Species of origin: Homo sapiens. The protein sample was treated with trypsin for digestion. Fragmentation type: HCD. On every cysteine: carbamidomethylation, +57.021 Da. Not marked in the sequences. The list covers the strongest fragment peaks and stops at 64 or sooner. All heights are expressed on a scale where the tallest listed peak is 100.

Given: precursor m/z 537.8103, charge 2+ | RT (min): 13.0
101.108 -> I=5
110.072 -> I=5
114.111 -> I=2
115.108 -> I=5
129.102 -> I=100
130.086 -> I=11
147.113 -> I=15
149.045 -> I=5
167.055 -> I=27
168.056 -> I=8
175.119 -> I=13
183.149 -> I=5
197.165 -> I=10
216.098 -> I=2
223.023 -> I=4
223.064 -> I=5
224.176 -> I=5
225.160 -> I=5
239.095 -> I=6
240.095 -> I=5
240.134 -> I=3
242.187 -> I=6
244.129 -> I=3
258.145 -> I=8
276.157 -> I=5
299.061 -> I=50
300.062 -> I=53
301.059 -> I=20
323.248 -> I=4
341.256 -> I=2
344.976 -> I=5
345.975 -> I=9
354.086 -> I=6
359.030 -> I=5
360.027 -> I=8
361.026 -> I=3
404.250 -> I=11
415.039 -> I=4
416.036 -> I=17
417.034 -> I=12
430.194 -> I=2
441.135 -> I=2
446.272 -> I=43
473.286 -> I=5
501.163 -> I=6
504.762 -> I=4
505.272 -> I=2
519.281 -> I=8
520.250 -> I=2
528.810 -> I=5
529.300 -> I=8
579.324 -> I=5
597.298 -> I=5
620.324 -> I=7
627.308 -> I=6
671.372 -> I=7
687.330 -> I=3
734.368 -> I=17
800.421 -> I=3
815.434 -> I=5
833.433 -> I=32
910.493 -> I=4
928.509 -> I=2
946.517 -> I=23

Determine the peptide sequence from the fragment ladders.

The uncharged mass of the precursor at m/z 537.8103 (2+) is 1073.606 Da.

In the y series, reading runs from the C-terminus and begins at water plus a proton (19.018):
y1 147.113: +128.095 = K
y2 276.157: +129.044 = E
y3 404.250: +128.093 = K
y4 519.281: +115.031 = D
y5 620.324: +101.043 = T
y6 734.368: +114.044 = N
y7 833.433: +99.065 = V
y8 946.517: +113.084 = L/I
Whole peptide (MH+) minus the last y ion: 128.10 = K

Series: b; read from: N-terminus; start: a proton (1.007):
b2 242.187: +241.180 = a gap that could be K + L/I
b3 341.256: +99.069 = V
b 671.372: +330.116 = a stretch of undetermined residues
b 928.509: +257.137 = a gap that could be E + K, or R + T
From the last b ion up to MH+ less water: 128.09 = K

So the match is KLVNTDKEK, and its mass works out to 1073.608 Da. The steps do not tell L from I, so the letters chosen there are not shown by the ladders.

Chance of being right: 0.99
Labelled peaks: a1 at 101.108; y1-H2O at 129.102; y1-NH3 at 130.086; y1 at 147.113; b2-H2O at 224.176; b2-NH3 at 225.160; b2 at 242.187; y2-H2O at 258.145; y2 at 276.157; b3-H2O at 323.248; b3 at 341.256; y3 at 404.250; int(VNTD) at 430.194; y4 at 519.281; precursor-H2O(2+) at 528.810; precursor-NH3(2+) at 529.300; y5 at 620.324; b6 at 671.372; y6 at 734.368; y7-H2O at 815.434; y7 at 833.433; b8-H2O at 910.493; b8 at 928.509; y8 at 946.517